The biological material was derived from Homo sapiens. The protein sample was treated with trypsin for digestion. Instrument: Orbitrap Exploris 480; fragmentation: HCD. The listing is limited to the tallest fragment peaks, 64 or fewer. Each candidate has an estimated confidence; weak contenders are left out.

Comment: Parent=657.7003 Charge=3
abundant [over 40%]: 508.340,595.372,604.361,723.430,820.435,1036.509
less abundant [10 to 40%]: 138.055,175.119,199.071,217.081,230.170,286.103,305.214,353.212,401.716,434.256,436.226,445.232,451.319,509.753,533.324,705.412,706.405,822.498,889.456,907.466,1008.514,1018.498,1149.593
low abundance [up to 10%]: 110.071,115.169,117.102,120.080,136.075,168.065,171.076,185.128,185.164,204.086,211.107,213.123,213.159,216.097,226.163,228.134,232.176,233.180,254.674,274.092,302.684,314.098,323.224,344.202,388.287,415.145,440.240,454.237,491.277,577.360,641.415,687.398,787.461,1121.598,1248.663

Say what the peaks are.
{"y1": 451.32, "y1 2+": 226.16, "y2": 508.34, "y2 2+": 254.67, "y3": 595.37, "y4": 723.43, "y5": 822.50, "b1": 434.26, "b2": 533.32, "b3": 604.36, "b4": 705.41, "b5": 820.44, "b6": 907.47, "b7": 1036.51, "b8": 1149.59, "b9": 1248.66, "y3-H2O": 577.36, "y4-NH3": 706.41, "y4-H2O 2+": 353.21, "b4-H2O": 687.40, "b6-H2O": 889.46, "b7-H2O": 1018.50, "a7": 1008.51, "a8": 1121.60, "internal LV-CO": 185.16, "internal TN[+0.9840]-H2O": 199.07, "internal LV": 213.16, "internal QS": 216.10, "internal TN[+0.9840]": 217.08, "internal VQ": 228.13, "whole tag": 305.21}

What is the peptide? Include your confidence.
[+304.2071]-EVATN[+0.9840]SELVQSGK[+304.2071] [0.99]

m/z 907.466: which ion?
The peak at m/z 907.466 is the ion b6, which here means the first 6 residues (EVATNS), charge 1+.

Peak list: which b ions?
b1, b2, b3, b4, b5, b6, b7, b8 and b9.

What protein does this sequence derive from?
Keratin, type I cytoskeletal 14 (KRT14, P02533), residues 316 to 328; the same sequence is also encoded elsewhere (other genes: 1).

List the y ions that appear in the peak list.
y1, y2, y3, y4 and y5.